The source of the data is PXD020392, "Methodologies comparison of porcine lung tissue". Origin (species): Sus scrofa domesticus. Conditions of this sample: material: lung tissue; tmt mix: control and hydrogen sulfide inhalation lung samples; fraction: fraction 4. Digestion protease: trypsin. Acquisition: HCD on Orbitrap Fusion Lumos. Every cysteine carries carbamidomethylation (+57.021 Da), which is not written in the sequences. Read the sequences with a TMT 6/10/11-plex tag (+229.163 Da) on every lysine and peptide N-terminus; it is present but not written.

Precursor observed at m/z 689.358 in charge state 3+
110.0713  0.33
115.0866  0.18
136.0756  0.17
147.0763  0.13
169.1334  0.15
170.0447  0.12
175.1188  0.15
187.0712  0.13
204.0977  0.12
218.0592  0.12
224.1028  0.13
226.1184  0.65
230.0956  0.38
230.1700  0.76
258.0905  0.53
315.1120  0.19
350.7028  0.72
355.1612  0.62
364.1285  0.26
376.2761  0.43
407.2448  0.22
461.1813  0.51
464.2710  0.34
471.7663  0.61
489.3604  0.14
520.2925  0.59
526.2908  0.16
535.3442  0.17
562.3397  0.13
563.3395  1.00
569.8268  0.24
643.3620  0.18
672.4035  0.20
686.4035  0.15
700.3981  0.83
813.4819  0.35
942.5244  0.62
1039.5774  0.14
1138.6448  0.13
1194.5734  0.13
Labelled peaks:
  563.3395 b3
  700.3981 b4
  230.1700 intact tag
  350.7028 b4²⁺
  226.1184 internal PQ
  355.1612 internal PQE
  942.5244 b6
  471.7663 b6²⁺
  520.2925 b7²⁺
  258.0905 internal PC
  461.1813 y4
  230.0956 internal PC-CO
  813.4819 b5
  464.2710 b2
  110.0713 H immonium
  364.1285 y3
  569.8268 b8²⁺
  407.2448 b5²⁺
  672.4035 a4
  315.1120 internal PCG
  535.3442 a3
  1039.5774 b7
  147.0763 y1
  1138.6448 b8
  187.0712 y2-NH3
  204.0977 y2
  218.0592 internal CG
Interpretation: SFVHLEPVPQELPCGQ [99%]
Formula: C90[13C]4H145N22[15N]O27S
Calculated monoisotopic mass: 2065.0506 Da
Share of listed intensity explained: 83%
Cleavages seen: 11 of 15
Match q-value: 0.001
Observed mass: 2065.052 Da
Termini: one end was not made by the enzyme
Order not fixed by the main ion series: S1-F2, P9-L12